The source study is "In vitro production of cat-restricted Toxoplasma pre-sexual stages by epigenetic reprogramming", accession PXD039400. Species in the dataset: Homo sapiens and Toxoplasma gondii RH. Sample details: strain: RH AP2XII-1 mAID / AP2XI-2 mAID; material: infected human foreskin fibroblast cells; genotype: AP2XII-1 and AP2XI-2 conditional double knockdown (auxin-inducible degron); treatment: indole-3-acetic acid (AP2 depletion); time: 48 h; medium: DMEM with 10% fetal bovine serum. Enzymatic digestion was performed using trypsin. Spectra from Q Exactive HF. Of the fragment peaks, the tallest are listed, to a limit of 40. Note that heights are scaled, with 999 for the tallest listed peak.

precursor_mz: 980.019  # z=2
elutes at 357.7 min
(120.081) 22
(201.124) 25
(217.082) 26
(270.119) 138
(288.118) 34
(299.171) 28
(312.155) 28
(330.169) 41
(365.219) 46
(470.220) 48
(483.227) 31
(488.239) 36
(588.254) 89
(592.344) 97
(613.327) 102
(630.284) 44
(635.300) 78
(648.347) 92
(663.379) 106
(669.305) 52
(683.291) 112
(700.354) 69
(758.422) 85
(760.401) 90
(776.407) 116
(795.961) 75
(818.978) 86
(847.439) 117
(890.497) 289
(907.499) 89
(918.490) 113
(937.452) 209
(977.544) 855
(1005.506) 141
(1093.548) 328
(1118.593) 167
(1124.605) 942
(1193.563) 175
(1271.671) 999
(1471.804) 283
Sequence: ASELSSLFFSGGLANLFAK (99%)
Formula: C91H139N21O27
Cleavages seen: 9 of 18
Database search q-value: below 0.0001
Taxon: Toxoplasma gondii
Neutral mass: 1958.023 Da
Order not fixed by the main ion series: A1-E3, L4-S5, S6-L7, G11-L13, N15-L16, F17-K19
Assignments: y3 = 365.219 | y5 = 592.344 | y6 = 663.379 | y9 = 890.497 | y10 = 977.544 | y11 = 1124.605 | y12 = 1271.671 | y14 = 1471.804 | b3 = 288.118 | b5 = 488.239 | y2-NH3 = 201.124 | b5-H2O = 470.220 | internal-SE = 217.082 | internal-LAN = 299.171 | F immonium = 120.081